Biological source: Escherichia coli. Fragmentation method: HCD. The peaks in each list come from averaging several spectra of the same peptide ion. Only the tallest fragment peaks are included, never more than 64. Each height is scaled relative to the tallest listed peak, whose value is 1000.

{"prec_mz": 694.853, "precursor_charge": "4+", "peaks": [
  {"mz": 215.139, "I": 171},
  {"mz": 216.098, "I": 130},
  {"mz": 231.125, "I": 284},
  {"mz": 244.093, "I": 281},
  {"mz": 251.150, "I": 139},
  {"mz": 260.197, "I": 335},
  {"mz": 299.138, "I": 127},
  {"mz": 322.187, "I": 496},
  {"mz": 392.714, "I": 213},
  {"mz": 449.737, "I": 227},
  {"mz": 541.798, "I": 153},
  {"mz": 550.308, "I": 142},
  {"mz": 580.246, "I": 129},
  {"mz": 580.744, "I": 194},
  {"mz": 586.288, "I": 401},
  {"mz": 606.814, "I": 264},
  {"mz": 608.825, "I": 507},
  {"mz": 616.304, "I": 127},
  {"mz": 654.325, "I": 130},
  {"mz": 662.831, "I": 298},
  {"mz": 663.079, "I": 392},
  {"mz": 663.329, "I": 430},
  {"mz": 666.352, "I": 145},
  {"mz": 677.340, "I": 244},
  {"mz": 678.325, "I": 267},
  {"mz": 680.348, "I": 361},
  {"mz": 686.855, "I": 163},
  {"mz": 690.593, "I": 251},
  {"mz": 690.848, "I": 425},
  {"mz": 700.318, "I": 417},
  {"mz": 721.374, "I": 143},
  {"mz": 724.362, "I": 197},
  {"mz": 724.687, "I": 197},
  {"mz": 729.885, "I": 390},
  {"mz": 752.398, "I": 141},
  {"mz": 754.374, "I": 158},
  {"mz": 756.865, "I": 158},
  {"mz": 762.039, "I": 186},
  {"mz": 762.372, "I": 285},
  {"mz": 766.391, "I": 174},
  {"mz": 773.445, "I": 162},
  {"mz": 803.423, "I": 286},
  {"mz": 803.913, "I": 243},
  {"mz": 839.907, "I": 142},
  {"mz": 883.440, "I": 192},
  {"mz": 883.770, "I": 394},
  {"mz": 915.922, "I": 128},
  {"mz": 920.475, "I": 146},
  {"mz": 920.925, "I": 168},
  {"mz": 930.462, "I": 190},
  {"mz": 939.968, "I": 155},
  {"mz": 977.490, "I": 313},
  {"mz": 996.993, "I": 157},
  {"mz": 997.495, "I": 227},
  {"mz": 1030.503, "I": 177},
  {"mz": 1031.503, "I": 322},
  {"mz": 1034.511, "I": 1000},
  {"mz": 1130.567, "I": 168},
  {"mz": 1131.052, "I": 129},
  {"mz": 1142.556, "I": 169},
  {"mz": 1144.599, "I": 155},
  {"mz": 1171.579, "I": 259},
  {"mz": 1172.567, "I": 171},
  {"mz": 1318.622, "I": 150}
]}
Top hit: KH(+57.02)NLPHNSLNFVFHGGSGSTAQEIK - tentative; K(+57.02)HNLPHNSLNFVFHGGSGSTAQEIK - speculative; KHNLPH(+57.02)NSLNFVFHGGSGSTAQEIK - speculative
The site of the modification is ambiguous.
Source protein: Fructose-bisphosphate aldolase class 2 (fbaA, P0AB71); Protein's organism: Escherichia coli
Fragment assignments (first sequence):
ion	m/z
y2	260.197
b6²⁺	392.714
b7²⁺	449.737
b4	550.308
y12²⁺	586.288
b10²⁺	606.814
y24⁴⁺	662.831
y24⁴⁺ iso1	663.079
PHNSLN internal	663.329
b11²⁺	680.348
parent-NH3⁴⁺	690.593
parent-NH3⁴⁺ iso1	690.848
b12-NH3²⁺	721.374
b12²⁺	729.885
b13²⁺	803.423
b13²⁺ iso1	803.913
y16²⁺	839.907
y24³⁺	883.440
y24³⁺ iso1	883.770
y9	920.475
y18²⁺	939.968
y10	977.490
y19²⁺	996.993
y19²⁺ iso1	997.495
y11	1034.511
b21²⁺	1130.567
b21²⁺ iso1	1131.052
y12	1171.579
y12 iso1	1172.567
y13	1318.622